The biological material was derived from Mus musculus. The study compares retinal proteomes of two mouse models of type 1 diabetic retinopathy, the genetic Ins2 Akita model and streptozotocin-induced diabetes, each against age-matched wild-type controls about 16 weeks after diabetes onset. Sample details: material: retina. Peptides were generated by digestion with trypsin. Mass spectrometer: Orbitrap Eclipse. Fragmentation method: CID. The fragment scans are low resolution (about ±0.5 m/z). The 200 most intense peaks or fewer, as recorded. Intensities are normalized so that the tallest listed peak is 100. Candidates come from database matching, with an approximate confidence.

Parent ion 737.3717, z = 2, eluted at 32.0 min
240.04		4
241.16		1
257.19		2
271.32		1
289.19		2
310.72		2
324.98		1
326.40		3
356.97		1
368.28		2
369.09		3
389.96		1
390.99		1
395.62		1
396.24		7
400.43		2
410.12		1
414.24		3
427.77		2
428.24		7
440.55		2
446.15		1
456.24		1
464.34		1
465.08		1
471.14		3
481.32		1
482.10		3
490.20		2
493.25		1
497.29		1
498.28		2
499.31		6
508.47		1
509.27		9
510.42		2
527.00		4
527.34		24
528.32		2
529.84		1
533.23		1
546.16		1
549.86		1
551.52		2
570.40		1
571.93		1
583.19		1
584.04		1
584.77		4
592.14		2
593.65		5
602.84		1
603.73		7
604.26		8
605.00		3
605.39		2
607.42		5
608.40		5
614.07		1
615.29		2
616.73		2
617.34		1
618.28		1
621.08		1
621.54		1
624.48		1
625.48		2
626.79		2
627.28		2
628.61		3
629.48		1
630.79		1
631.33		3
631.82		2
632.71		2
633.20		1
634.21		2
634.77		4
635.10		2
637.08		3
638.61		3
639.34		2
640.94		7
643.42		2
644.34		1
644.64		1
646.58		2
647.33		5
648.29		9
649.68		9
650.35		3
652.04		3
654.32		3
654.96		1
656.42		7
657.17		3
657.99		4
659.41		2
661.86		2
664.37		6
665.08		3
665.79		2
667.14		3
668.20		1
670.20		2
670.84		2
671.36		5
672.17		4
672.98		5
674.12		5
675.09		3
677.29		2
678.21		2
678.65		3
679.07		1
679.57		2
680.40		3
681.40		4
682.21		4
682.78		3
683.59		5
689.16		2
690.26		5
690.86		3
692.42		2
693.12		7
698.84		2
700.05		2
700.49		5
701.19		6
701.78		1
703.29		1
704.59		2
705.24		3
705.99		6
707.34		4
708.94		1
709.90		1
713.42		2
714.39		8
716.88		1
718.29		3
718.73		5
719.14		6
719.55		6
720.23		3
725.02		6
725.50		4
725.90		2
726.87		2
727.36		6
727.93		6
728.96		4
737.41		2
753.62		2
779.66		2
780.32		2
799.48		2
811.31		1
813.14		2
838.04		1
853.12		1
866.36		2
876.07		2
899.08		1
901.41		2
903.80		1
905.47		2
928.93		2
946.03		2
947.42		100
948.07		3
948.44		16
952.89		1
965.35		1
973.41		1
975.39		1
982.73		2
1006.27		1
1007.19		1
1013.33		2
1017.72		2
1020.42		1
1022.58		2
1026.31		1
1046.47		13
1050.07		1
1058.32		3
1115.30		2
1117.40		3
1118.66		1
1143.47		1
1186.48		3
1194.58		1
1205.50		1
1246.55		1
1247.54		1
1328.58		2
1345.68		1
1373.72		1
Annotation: y2-18 = 257.19; b5 = 428.24; a6 = 499.31; b6-18 = 509.27; b6-18 13C = 510.42; b6 = 527.34; b6 13C = 528.32; y7 = 664.37; y10 = 947.42; y11 = 1046.47
Assignment: VGLSAVPADACSGAQK
Certainty: 85%
Modifications: none | Monoisotopic mass: 1472.7293 Da | Precursor mass error: -0.3 ppm | Share of listed intensity explained: 26% | Bonds covered: 3 of 15 | From protein: N-acylneuraminate cytidylyltransferase (Cmas, Q99KK2) | Location: 382-397 | Species: Mus musculus | Measured neutral mass: 1472.729 Da